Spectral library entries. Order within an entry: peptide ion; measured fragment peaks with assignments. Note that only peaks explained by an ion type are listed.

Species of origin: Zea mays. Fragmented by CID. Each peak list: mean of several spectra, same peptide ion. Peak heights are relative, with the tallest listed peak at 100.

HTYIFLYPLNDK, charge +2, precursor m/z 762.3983
239.110 / 20 b2; 325.182 / 7 internal-PLN; 376.174 / 11 y3; 402.169 / 11 b3;
440.207 / 14 internal-PLND; 487.261 / 9 a4; 515.253 / 32 b4; 568.304 / 8 y5-H2O;
569.289 / 15 y5-NH3; 586.310 / 95 y5; 634.319 / 8 y10-H2O++; 662.323 / 25 b5;
731.369 / 9 y6-H2O; 747.407 / 9 a6; 749.373 / 35 y6; 753.383 / 100 parent-H2O++;
757.392 / 9 b6-H2O; 775.404 / 28 b6; 862.458 / 22 y7; 910.471 / 10 a7;
920.451 / 11 b7-H2O; 938.467 / 34 b7; 1009.524 / 28 y8; 1122.610 / 12 y9;
1285.666 / 13 y10; 1286.669 / 15 y10 M+1; 1386.717 / 6 y11; 1387.703 / 5 y11 M+1
Conf.: 99%